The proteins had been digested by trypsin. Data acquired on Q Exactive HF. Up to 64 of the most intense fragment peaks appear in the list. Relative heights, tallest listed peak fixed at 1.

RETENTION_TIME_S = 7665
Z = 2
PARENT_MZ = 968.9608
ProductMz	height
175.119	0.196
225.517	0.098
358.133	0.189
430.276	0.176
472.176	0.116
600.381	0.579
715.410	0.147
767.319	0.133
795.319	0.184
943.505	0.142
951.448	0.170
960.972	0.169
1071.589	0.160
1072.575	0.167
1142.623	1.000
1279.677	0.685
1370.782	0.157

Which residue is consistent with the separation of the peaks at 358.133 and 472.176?
Gap 114.043: asparagine (N), residue mass 114.043.

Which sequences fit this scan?
DGGQNWHAQVEDAVGVVR (90%)

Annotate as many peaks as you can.
175.12: y1 | 430.28: y4 | 600.38: y6 | 715.41: y7 | 943.51: y9 | 1071.59: y10 | 1142.62: y11 | 1279.68: y12 | 358.13: b4 | 472.18: b5 | 795.32: b7 | 767.32: a7